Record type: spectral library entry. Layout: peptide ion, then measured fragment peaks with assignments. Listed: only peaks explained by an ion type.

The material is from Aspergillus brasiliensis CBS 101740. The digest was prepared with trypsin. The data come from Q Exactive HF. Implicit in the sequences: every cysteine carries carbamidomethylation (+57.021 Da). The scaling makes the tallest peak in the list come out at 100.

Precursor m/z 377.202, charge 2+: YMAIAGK
Peak: 84.081 / 20 imm. K-NH3
Peak: 86.097 / 100 imm. L/I
Peak: 129.102 / 26 y1-H2O
Peak: 136.076 / 75 imm. Y
Peak: 147.113 / 24 y1
Peak: 204.133 / 25 y2
Peak: 267.116 / 20 a2
Peak: 275.170 / 32 y3
Peak: 459.291 / 30 y5
Confidence: high